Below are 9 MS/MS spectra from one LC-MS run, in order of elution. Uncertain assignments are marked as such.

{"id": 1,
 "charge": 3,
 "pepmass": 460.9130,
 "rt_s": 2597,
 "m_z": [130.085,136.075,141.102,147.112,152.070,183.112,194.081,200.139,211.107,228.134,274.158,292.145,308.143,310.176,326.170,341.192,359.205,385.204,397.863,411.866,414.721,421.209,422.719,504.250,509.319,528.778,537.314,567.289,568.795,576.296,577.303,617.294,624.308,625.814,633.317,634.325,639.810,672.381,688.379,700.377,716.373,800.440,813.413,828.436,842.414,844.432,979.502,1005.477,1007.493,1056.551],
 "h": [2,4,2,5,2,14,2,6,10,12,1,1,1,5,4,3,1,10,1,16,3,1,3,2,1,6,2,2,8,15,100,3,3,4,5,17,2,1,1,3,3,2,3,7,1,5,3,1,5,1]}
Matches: {"LNPSRP[Oxidation]VYQYK": "possible, 55%"}
Peak annotations: y1-NH3 = 130.09, imm. Y = 136.08, y1 = 147.11, a2 = 200.14, b2-NH3 = 211.11, b2 = 228.13, y2 = 310.18, b6²⁺ = 341.19, y9³⁺ = 385.20, y3-NH3 = 421.21, y8²⁺ = 528.78, y9-NH3²⁺ = 568.80, y9²⁺ = 577.30, y10-NH3²⁺ = 625.81, y10²⁺ = 634.33, int(PSRP[Oxidation]VY) = 716.37, y6 = 813.41, y8 = 1056.55

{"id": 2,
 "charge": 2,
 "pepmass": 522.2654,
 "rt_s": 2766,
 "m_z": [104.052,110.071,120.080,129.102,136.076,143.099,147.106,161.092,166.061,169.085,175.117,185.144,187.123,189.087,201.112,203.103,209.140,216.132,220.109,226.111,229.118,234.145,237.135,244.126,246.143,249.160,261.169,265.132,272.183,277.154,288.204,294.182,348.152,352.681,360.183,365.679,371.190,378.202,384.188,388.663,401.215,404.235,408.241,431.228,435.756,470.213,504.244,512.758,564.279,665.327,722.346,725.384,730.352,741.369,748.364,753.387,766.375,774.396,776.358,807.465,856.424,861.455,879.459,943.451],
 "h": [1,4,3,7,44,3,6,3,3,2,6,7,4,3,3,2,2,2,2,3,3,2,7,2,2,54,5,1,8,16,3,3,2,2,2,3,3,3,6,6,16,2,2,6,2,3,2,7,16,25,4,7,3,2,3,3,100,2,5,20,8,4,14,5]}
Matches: {"YLTTYPER isolated at M+1": "confident, 99%"}
Bond coverage: 6 of 7 | Stretches of unproven order: P6-E7
Peak annotations: imm. Y = 136.08, y1 = 175.12, int(TT) = 203.10, a2 = 249.16, b2 = 277.15, b3 = 378.20, y3-NH3 = 384.19, y3 = 401.22, y7-H2O²⁺ = 431.23, parent-H2O²⁺ = 512.76, y4 = 564.28, y5 = 665.33, y6-H2O = 748.36, y6 = 766.38, y7-H2O = 861.46, y7 = 879.46

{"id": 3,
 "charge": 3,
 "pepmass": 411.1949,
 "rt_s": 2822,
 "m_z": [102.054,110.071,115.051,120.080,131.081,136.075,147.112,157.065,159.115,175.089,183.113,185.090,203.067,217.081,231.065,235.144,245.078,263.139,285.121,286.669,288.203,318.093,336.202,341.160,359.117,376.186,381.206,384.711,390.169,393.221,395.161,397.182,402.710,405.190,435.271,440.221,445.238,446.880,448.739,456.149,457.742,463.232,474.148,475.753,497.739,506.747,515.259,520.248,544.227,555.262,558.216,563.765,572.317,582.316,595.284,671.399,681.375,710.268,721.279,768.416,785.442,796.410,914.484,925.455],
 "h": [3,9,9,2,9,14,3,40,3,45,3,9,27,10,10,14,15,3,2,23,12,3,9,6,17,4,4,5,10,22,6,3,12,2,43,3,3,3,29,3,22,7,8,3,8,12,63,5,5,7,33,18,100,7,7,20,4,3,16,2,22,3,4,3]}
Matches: {"SDDENVHFVR[Methyl]": "probable, 85%"}
Precursor error: -0.0 ppm | Bond coverage: 7 of 9 | Stretches of unproven order: S1-D2, V9-R10
Peak annotations: imm. E = 102.05, imm. H = 110.07, imm. F = 120.08, b2 = 203.07, int(DE-CO) = 217.08, int(DE) = 245.08, y4²⁺ = 286.67, y2 = 288.20, b3 = 318.09, y5²⁺ = 336.20, int(DEN) = 359.12, y6-NH3²⁺ = 384.71, y6²⁺ = 393.22, parent-H2O³⁺ = 405.19, y3 = 435.27, y7-H2O²⁺ = 448.74, y7²⁺ = 457.74, int(DDEN) = 474.15, y8-NH3²⁺ = 506.75, y8²⁺ = 515.26, y9-H2O²⁺ = 563.77, y5 = 671.40, y6-NH3 = 768.42, y6 = 785.44, y7 = 914.48

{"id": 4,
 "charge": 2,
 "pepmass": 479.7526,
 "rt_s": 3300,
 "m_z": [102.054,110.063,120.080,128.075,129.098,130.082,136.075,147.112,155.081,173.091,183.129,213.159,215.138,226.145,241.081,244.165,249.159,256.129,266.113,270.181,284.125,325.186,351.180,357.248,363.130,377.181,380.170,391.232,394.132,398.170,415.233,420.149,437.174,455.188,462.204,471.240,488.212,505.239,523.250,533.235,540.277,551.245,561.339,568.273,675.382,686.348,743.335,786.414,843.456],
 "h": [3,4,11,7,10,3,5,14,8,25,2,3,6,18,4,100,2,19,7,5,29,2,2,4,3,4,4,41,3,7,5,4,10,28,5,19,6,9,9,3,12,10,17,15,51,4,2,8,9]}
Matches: {"[Delta:H(2)C(2)]-EQNGIFPK": "probable, 90%"}
Precursor error: -1.4 ppm | Bond coverage: 6 of 7 | Stretches of unproven order: E1-Q2
Peak annotations: imm. E = 102.05, imm. F = 120.08, y1 = 147.11, y2 = 244.17, a2 = 256.13, b2-H2O = 266.11, b2 = 284.13, y3 = 391.23, b3 = 398.17, int(GIFP) = 415.23, b4-H2O = 437.17, b4 = 455.19, parent-NH3²⁺ = 471.24, a5 = 540.28, b5-NH3 = 551.25, y5 = 561.34, b5 = 568.27, y6 = 675.38, y7-NH3 = 786.41

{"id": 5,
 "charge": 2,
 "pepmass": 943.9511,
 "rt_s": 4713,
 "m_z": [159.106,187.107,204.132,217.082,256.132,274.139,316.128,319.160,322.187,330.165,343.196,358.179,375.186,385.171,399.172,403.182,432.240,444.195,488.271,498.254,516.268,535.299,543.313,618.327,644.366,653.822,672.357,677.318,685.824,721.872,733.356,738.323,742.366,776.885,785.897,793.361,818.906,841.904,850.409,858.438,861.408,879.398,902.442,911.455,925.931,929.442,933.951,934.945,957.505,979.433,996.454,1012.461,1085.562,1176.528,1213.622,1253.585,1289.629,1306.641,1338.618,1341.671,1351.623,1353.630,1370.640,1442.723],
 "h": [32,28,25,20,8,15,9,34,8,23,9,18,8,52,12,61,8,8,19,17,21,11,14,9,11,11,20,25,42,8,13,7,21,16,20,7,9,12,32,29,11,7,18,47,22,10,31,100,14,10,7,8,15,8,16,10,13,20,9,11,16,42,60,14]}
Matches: {"WEQTQQQVWHNVFR isolated at M+1": "probable, 85%"}
Bond coverage: 11 of 13 | Stretches of unproven order: N11-V12, F13-R14
Peak annotations: b2 = 316.13, y2 = 322.19, b3 = 444.20, y4 = 535.30, y5 = 672.36, y11²⁺ = 721.87, y12-H2O²⁺ = 776.89, y12²⁺ = 785.90, y13-NH3²⁺ = 841.90, y13²⁺ = 850.41, y6 = 858.44, parent-NH3²⁺ = 934.95, y7 = 957.51, y8 = 1085.56, y9 = 1213.62, y10 = 1341.67, b10 = 1351.62, y11 = 1442.72

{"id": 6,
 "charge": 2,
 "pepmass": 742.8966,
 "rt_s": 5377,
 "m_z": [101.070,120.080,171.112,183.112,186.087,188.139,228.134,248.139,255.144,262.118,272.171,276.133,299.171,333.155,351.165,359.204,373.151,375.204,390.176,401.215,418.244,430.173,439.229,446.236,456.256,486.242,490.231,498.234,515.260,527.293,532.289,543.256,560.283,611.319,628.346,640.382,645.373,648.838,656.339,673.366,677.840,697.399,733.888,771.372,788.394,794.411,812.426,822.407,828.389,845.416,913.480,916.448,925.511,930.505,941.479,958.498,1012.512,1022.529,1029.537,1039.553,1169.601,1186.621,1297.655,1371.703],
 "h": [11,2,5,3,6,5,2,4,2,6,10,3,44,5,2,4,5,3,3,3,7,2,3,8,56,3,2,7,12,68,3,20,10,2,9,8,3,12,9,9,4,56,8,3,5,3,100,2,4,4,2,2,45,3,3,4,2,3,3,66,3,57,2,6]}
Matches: {"LGQFNLDGIAP[Oxidation]APR": "possible, 55%"}
Peak annotations: imm. Q = 101.07, imm. F = 120.08, b2 = 171.11, int(GQ) = 186.09, int(NL) = 228.13, int(QF-CO) = 248.14, y2-NH3 = 255.14, int(FN) = 262.12, y2 = 272.17, int(QF) = 276.13, b3 = 299.17, int(GQF) = 333.16, int(FNL) = 375.20, int(QFN) = 390.18, a4 = 418.24, y4-NH3 = 439.23, b4 = 446.24, y4 = 456.26, int(FNLD) = 490.23, y5 = 527.29, a5 = 532.29, b5-NH3 = 543.26, b5 = 560.28, y6 = 640.38, a6 = 645.37, y12-H2O²⁺ = 648.84, b6-NH3 = 656.34, b6 = 673.37, y13-NH3²⁺ = 677.84, y7 = 697.40, parent-H2O²⁺ = 733.89, b7-NH3 = 771.37, b7 = 788.39, y8-H2O = 794.41, y8 = 812.43, b8-NH3 = 828.39, b8 = 845.42, y9 = 925.51, a9 = 930.51, b9-NH3 = 941.48, b9 = 958.50, b10-NH3 = 1012.51, y10-NH3 = 1022.53, b10 = 1029.54, y10 = 1039.55, y11-NH3 = 1169.60, y11 = 1186.62, y12-NH3 = 1297.66, y13 = 1371.70

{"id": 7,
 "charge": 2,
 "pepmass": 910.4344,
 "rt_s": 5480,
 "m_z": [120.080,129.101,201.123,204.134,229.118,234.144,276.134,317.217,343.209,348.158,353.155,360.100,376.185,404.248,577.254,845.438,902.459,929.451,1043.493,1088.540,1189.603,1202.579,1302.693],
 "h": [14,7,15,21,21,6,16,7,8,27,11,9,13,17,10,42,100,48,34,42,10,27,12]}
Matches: no peptide assigned

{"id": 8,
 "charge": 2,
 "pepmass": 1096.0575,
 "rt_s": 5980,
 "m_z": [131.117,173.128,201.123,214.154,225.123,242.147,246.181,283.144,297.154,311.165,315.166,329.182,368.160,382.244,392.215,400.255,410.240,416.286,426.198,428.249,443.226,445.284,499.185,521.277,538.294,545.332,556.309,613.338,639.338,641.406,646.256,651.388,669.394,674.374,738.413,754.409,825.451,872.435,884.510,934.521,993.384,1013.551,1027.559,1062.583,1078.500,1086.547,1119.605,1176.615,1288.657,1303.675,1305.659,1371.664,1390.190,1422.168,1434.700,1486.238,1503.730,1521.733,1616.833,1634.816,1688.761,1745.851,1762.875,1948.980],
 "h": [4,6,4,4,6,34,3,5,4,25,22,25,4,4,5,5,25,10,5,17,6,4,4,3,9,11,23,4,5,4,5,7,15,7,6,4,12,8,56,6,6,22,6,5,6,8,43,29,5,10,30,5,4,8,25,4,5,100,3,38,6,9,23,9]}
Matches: {"IQSVQISEEYEPLEEGLVK isolated at M+1": "probable, 90%"}
Bond coverage: 14 of 18 | Stretches of unproven order: I1-Q2, P12-L13, G16-L17, V18-K19
Peak annotations: int(IS-CO) = 173.13, int(IS) = 201.12, a2 = 214.15, b2-NH3 = 225.12, b2 = 242.15, y2 = 246.18, int(QSV-H2O) = 297.15, int(QSV) = 315.17, b3 = 329.18, a4 = 400.26, b4-H2O = 410.24, y4 = 416.29, b4 = 428.25, int(QSVQ) = 443.23, b5-H2O = 538.29, y5 = 545.33, b5 = 556.31, int(PLEEGL) = 639.34, b6-H2O = 651.39, b6 = 669.39, y6 = 674.37, b7-H2O = 738.41, y8 = 884.51, y9 = 1013.55, y10 = 1176.62, y11 = 1305.66, y12 = 1434.70, y13-H2O = 1503.73, y13 = 1521.73, y14 = 1634.82, y15-NH3 = 1745.85, y15 = 1762.88, y17 = 1948.98

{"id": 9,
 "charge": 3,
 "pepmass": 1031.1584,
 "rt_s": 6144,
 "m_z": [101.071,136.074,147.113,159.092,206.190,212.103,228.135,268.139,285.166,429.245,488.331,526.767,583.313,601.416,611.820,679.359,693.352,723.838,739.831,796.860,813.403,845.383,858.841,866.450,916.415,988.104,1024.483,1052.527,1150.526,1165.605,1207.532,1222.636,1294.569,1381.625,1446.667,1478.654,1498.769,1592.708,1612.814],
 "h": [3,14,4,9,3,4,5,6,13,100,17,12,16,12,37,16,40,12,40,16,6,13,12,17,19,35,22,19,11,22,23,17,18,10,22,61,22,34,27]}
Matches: {"QRPGQGLEWIGM[Oxidation]THPNSGSTNYNQKFK": "unlikely, 25%", "QRPGQGLEWIGEINPSNDGTNYNEKFK": "unlikely, 15%", "QRPGQGLEWIGM[Oxidation]IHPN[Deamidated]SGSSNYNEKFK": "unlikely, 5%", "QRPGQGLEWIGM[Oxidation]IHPNSGSSNYN[Deamidated]EKFK": "unlikely, 5%"}
Peak annotations (top candidate): a1 = 101.07, imm. Y = 136.07, y1 = 147.11, imm. W = 159.09, b2-NH3 = 268.14, b2 = 285.17, b9²⁺ = 526.77, b10²⁺ = 583.31, b11²⁺ = 611.82, b8 = 866.45, b9 = 1052.53, b10 = 1165.61, b11 = 1222.64

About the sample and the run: Digestion was done with trypsin. MS/MS acquired on LTQ Orbitrap Elite.